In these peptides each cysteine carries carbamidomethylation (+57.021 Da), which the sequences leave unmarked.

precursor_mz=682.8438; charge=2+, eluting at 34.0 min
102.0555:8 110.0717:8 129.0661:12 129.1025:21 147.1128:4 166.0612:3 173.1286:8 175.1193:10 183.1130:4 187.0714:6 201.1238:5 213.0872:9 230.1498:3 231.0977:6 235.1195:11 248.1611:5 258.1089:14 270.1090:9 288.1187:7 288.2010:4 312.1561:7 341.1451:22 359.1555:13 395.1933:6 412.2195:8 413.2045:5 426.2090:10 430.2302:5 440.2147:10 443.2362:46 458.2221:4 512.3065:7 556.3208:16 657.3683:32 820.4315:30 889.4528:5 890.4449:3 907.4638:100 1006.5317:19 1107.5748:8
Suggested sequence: AGETVSYTLPNGR
Conf.: very strong, 99%
Competing matches: n/a
Molecular formula: C58H93N17O21
Share of listed intensity explained: 82%
Backbone bonds with an ion: 9 of 12
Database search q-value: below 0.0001
Protein match: Transcription elongation factor GreA (greA, Q0RCI8)
Protein's organism: Frankia alni
Observed mass: 1363.673 Da
Order taken from the database: A1-G2, P10-G12
Peak annotations: 175.1193 [y(1)], 443.2362 [y(4)], 556.3208 [y(5)], 657.3683 [y(6)], 820.4315 [y(7)], 907.4638 [y(8)], 1006.5317 [y(9)], 1107.5748 [y(10)], 129.0661 [b(2)], 258.1089 [b(3)], 359.1555 [b(4)], 458.2221 [b(5)], 426.2090 [y(4)-NH3], 889.4528 [y(8)-H2O], 890.4449 [y(8)-NH3], 341.1451 [b(4)-H2O], 440.2147 [b(5)-H2O], 430.2302 [a(5)], 173.1286 [internal TV-CO], 183.1130 [internal TV-H2O], 187.0714 [internal GE], 201.1238 [internal TV], 213.0872 [internal ET-H2O], 231.0977 [internal ET], 270.1090 [internal GET-H2O], 288.1187 [internal GET], 102.0555 [imm. E]

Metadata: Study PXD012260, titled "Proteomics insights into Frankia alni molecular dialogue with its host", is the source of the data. This sample is of Frankia alni ACN14a origin. Digestion: trypsin. The peptides were measured on Q Exactive.